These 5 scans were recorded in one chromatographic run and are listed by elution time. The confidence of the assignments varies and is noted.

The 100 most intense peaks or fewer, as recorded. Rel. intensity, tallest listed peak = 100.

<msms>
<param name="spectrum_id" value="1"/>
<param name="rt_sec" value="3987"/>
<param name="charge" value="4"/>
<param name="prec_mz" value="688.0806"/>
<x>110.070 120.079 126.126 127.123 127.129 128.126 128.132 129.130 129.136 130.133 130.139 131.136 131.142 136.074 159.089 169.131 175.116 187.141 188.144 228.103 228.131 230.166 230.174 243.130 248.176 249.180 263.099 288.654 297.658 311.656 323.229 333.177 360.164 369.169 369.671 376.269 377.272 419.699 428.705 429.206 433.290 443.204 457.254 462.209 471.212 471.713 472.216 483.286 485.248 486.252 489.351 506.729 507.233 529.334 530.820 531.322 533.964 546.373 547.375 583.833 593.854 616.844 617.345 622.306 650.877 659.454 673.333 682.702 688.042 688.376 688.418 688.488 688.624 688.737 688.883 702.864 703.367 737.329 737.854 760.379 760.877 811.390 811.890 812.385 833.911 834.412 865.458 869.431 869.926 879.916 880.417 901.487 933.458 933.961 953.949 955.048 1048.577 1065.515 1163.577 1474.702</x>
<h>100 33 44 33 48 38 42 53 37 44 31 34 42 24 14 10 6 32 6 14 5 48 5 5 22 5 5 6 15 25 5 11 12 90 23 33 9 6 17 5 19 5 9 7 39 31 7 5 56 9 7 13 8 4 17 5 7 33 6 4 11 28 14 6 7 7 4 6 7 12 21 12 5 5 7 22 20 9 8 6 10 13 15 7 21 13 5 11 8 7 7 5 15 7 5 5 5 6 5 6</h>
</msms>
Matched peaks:
376.269 y(1) +K(tmt)
433.290 y(2) +G
546.373 y(3) +L
659.454 y(4) +I
530.820 y(7)++ +RNM
616.844 y(9)++ +GD
702.864 y(11)++ +GD
760.379 y(12)++ +D
833.911 y(13)++ +F
869.431 y(14)++ +A
933.458 y(16)++ +GA
485.248 b(3) +(tmt)-S(-h2o)GE
622.306 b(4) +H
311.656 b(4)++
737.329 b(5) +D
369.169 b(5)++
471.212 b(7)++ +FG
506.729 b(8)++ +A
360.164 b(5)-H2O++
462.209 b(7)-H2O++
457.254 a(3)
263.099 internal DF
110.070 H immonium
120.079 F immonium
230.166 whole tag
126.126 reporter ion
127.123 reporter ion
127.129 reporter ion
128.126 reporter ion
128.132 reporter ion
129.130 reporter ion
129.136 reporter ion
130.133 reporter ion
130.139 reporter ion
131.136 reporter ion
131.142 reporter ion
369.671 b(5)++ isotope
377.272 y(1) isotope
471.713 b(7)++ isotope
472.216 b(7)++ 2nd isotope
486.252 b(3) isotope
507.233 b(8)++ isotope
531.322 y(7)++ isotope
547.375 y(3) isotope
617.345 y(9)++ isotope
703.367 y(11)++ isotope
834.412 y(13)++ isotope
869.926 y(14)++ isotope
933.961 y(16)++ isotope
Putative IDs:
  (tmt)-S(-h2o)GEHDFGAAFDGDGDRNMILGK(tmt) (prob. 70%)
  (tmt)-SGE(-h2o)HDFGAAFDGDGDRNMILGK(tmt) (prob. 20%)
Species: Mus musculus

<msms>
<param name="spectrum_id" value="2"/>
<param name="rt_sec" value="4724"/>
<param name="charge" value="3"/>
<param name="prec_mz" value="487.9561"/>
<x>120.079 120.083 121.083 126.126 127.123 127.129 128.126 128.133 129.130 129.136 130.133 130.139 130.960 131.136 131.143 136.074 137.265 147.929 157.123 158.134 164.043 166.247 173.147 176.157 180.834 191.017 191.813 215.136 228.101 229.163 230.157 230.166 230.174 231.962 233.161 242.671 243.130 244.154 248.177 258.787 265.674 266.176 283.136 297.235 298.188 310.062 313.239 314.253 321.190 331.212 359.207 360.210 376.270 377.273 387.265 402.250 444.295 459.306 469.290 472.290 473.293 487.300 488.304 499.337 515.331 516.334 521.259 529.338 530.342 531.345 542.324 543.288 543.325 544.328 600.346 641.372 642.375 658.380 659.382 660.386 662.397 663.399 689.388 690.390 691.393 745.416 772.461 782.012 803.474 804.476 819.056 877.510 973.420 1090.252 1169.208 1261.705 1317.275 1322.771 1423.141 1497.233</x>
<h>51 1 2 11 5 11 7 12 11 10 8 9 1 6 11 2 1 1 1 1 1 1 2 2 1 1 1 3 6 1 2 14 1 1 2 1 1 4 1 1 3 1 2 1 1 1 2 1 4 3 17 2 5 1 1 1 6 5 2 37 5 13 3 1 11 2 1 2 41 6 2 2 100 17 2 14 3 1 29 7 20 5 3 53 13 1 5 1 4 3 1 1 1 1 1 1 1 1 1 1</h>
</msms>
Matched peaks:
376.270 y(1) +K(tmt)
459.306 y(2) +T(-h2o)
230.157 y(2)++
530.342 y(3) +A
265.674 y(3)++
659.382 y(4) +E
772.461 y(5) +L
359.207 b(1) +(tmt)-E
472.290 b(2) +L
543.325 b(3) +A
690.390 b(4) +F
803.474 b(5) +L
641.372 y(4)-H2O
321.190 y(4)-H2O++
331.212 a(1)
444.295 a(2)
515.331 a(3)
662.397 a(4)
215.136 internal LE-CO
243.130 internal LE
120.079 F immonium
230.166 whole tag
126.126 reporter ion
127.123 reporter ion
127.129 reporter ion
128.126 reporter ion
128.133 reporter ion
129.130 reporter ion
129.136 reporter ion
130.133 reporter ion
130.139 reporter ion
131.136 reporter ion
131.143 reporter ion
121.083 F immonium isotope
266.176 y(3)++ isotope
360.210 b(1) isotope
377.273 y(1) isotope
473.293 b(2) isotope
516.334 a(3) isotope
531.345 y(3) isotope
544.328 b(3) isotope
642.375 y(4)-H2O isotope
660.386 y(4) isotope
663.399 a(4) isotope
691.393 b(4) isotope
804.476 b(5) isotope
Putative IDs:
  (tmt)-ELAFLEAT(-h2o)K(tmt) (prob. 90%)
Elemental formula: C63[13C]8H114N12[15N]2O18
Explained intensity: 87%
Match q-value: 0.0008

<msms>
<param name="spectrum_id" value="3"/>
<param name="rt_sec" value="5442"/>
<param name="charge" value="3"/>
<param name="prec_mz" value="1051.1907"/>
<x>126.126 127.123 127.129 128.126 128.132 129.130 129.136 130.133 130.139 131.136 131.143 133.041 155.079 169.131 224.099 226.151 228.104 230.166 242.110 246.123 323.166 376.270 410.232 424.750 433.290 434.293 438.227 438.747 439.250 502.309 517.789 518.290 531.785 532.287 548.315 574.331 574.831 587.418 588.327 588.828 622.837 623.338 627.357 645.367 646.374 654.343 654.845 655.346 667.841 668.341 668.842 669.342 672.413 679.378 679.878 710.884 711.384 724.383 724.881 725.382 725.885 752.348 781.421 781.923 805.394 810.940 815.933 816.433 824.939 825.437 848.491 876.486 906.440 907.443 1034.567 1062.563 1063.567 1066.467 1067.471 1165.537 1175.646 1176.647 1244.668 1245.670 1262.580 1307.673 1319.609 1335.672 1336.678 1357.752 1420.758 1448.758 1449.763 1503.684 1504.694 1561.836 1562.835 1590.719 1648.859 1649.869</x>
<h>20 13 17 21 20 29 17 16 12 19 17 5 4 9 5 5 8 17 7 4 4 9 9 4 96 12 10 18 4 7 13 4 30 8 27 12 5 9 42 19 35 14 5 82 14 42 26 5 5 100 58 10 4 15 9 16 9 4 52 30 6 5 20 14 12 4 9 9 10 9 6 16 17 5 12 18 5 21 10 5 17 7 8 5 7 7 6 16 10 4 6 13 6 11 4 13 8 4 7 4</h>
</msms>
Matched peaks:
376.270 y(1) +K(tmt)
433.290 y(2) +G
548.315 y(3) +N(deam)
645.367 y(4) +P
805.394 y(5) +C(cam)
906.440 y(6) +T
1066.467 y(7) +C(cam)
1165.537 y(8) +V
1262.580 y(9) +P
1319.609 y(10) +G
1503.684 y(12) +PS
752.348 y(12)++
1590.719 y(13) +S
587.418 b(1) +(tmt)-K(tmt)
876.486 b(3) +C(cam)E
438.747 b(3)++
1062.563 b(4) +W
531.785 b(4)++
1175.646 b(5) +L
588.327 b(5)++
1335.672 b(6) +C(cam)
668.341 b(6)++
1448.758 b(7) +L
724.881 b(7)++
1561.836 b(8) +L
781.421 b(8)++
1648.859 b(9) +S
824.939 b(9)++
627.357 y(4)-H2O
815.933 b(9)-H2O++
848.491 a(3)
1034.567 a(4)
1307.673 a(6)
1420.758 a(7)
155.079 internal GP
224.099 internal PSG-H2O
242.110 internal PSG
438.227 internal PSGPV
133.041 C(cam) immonium
230.166 whole tag
126.126 reporter ion
127.123 reporter ion
127.129 reporter ion
128.126 reporter ion
128.132 reporter ion
129.130 reporter ion
129.136 reporter ion
130.133 reporter ion
130.139 reporter ion
131.136 reporter ion
131.143 reporter ion
434.293 y(2) isotope
439.250 b(3)++ isotope
532.287 b(4)++ isotope
588.828 b(5)++ isotope
646.374 y(4) isotope
668.842 b(6)++ isotope
669.342 b(6)++ 2nd isotope
725.382 b(7)++ isotope
725.885 b(7)++ 2nd isotope
781.923 b(8)++ isotope
816.433 b(9)-H2O++ isotope
825.437 b(9)++ isotope
907.443 y(6) isotope
1063.567 b(4) isotope
1067.471 y(7) isotope
1176.647 b(5) isotope
1336.678 b(6) isotope
1449.763 b(7) isotope
1504.694 y(12) isotope
1562.835 b(8) isotope
1649.869 b(9) isotope
Putative IDs:
  (tmt)-K(tmt)C(cam)EWLC(cam)LLSPSGPVC(cam)TC(cam)PN(deam)GK(tmt) (prob. 99%)
Elemental formula: C128[13C]12H226N31[15N]3O39S4
Explained intensity: 81%
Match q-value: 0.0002
Species: Mus musculus

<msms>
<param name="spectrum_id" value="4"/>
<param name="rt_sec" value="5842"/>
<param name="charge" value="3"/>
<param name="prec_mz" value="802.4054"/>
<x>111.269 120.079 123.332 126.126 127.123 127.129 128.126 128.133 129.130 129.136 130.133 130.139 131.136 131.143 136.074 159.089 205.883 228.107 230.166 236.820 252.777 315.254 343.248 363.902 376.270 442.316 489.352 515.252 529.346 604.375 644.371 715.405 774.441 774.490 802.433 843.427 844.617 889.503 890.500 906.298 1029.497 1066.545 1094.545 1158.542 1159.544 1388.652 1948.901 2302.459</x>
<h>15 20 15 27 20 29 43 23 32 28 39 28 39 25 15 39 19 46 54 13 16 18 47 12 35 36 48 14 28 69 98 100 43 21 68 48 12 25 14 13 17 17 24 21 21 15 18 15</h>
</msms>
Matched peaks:
376.270 y(1) +K(tmt)
489.352 y(2) +L
604.375 y(3) +D
774.490 y(5) +GI
889.503 y(6) +D
843.427 b(7)
1029.497 b(8) +W
515.252 b(8)++
1158.542 b(9) +E
1388.652 b(11) +MV
1094.545 b(9)-CH4SO
159.089 W immonium
230.166 whole tag
126.126 reporter ion
127.123 reporter ion
127.129 reporter ion
128.126 reporter ion
128.133 reporter ion
129.130 reporter ion
129.136 reporter ion
130.133 reporter ion
130.139 reporter ion
131.136 reporter ion
131.143 reporter ion
890.500 y(6) isotope
1159.544 b(9) isotope
Putative IDs:
  LREM(ox)SPLWEMVQDGIDLK(tmt) (prob. 90%)
Elemental formula: C103[13C]4H174N25[15N]O32S2
Explained intensity: 54%
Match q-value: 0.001
Species: Mus musculus

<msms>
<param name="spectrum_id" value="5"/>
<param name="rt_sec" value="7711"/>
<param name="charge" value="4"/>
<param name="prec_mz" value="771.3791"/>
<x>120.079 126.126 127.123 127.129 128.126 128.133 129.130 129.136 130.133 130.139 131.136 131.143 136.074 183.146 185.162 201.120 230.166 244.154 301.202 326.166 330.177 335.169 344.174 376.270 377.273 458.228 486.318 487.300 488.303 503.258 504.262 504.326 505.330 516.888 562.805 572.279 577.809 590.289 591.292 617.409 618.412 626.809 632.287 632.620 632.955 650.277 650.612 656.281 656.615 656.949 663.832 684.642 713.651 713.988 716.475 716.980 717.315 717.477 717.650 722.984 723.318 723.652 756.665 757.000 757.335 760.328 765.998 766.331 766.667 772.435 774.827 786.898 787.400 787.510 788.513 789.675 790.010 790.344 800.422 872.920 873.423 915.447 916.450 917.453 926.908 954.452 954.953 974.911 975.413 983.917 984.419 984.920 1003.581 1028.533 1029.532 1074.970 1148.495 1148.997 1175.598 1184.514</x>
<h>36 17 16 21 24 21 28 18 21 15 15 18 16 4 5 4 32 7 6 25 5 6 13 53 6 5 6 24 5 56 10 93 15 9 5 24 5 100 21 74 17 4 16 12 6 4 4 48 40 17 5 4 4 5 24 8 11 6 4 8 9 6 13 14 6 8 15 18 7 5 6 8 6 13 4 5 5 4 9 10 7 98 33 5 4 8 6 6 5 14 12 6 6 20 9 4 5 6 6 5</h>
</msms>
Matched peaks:
376.270 y(1) +K(tmt)
504.326 y(2) +Q
617.409 y(3) +I
716.475 y(4) +V
787.510 y(5) +A
1003.581 y(7) +SE
663.832 y(10)++ +GD(ca)I
786.898 y(12)++ +FV
872.920 y(14)++ +GD
954.452 y(15)++ +Y
301.202 b(1) +(tmt)-A
503.258 b(3) +SD
590.289 b(4) +S
800.422 b(6) +PI
915.447 b(7) +D
1028.533 b(8) +L
1175.598 b(9) +F
486.318 y(2)-H2O
487.300 y(2)-NH3
244.154 y(2)-NH3++
626.809 y(9)-NH3++
572.279 b(4)-H2O
201.120 internal IS
326.166 internal PID
120.079 F immonium
136.074 Y immonium
230.166 whole tag
126.126 reporter ion
127.123 reporter ion
127.129 reporter ion
128.126 reporter ion
128.133 reporter ion
129.130 reporter ion
129.136 reporter ion
130.133 reporter ion
130.139 reporter ion
131.136 reporter ion
131.143 reporter ion
377.273 y(1) isotope
488.303 y(2)-NH3 isotope
504.262 b(3) isotope
505.330 y(2) isotope
591.292 b(4) isotope
618.412 y(3) isotope
717.477 y(4) isotope
787.400 y(12)++ isotope
788.513 y(5) isotope
873.423 y(14)++ isotope
916.450 b(7) isotope
917.453 b(7) 2nd isotope
954.953 y(15)++ isotope
1029.532 b(8) isotope
Putative IDs:
  (tmt)-ASDSPIDLFYGDFVGDISEAVIQK(tmt) and a calcium ion in place of two protons (+37.947 Da), position not fixed by the fragments (prob. 90%)
Species: Mus musculus

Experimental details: The material is from Mus musculus. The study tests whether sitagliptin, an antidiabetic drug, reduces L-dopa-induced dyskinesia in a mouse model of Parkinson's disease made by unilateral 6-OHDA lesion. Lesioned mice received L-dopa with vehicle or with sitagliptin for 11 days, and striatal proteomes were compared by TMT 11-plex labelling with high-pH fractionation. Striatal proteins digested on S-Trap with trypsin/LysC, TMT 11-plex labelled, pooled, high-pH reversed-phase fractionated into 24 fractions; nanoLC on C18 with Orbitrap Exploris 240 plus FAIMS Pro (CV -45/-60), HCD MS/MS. The sample: run type: fraction series; material: striatum; mixed conditions: vehicle + L-dopa and sitagliptin + L-dopa; fraction: fraction 03. Peptides were produced with trypsin as the protease. Peptides were fragmented with HCD and the spectra were recorded on Orbitrap Exploris 240.